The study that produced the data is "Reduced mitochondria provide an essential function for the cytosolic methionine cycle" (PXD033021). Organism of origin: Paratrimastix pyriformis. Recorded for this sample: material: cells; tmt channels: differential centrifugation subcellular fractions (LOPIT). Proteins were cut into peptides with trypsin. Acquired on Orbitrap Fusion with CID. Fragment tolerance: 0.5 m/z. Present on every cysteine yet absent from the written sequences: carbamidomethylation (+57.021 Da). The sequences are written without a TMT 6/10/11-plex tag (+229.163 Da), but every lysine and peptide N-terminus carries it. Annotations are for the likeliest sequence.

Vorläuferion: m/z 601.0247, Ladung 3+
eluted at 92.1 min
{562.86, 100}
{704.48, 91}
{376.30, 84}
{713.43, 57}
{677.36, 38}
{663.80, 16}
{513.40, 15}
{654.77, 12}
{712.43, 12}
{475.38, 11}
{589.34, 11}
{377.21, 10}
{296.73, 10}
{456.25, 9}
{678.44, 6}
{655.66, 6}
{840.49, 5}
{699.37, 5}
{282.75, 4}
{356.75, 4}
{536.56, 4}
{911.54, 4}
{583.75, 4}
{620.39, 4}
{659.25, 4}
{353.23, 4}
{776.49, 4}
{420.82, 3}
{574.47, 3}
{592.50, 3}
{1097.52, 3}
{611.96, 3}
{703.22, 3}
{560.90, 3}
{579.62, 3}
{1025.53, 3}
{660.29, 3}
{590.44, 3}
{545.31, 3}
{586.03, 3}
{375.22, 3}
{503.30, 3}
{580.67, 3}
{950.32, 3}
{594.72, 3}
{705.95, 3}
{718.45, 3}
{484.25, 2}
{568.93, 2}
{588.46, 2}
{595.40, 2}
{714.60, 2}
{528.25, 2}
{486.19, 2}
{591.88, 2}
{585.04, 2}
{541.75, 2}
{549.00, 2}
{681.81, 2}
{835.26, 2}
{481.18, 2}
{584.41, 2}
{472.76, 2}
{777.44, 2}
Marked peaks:
376.30  y1 +K
475.38  y2 +V
677.36  y4 +DS
776.49  y5 +V
486.19  b2 +QQ
712.43  b4 +LI
840.49  b5 +Q
911.54  b6 +A
456.25  b6++
1025.53  b7 +N
513.40  b7++
562.86  b8++ +V
620.39  b9++ +D
663.80  b10++ +S
713.43  b11++ +V
654.77  b10-H2O++
704.48  b11-H2O++
377.21  y1 13C
678.44  y4 13C
777.44  y5 13C
What it could be:
1. QQLIQANVDSVK (confidence 99%)
Modifications: only the fixed ones; Organism: Paratrimastix pyriformis; Measured neutral mass: 1800.052 Da; Order not fixed by the main ion series: Q1-Q2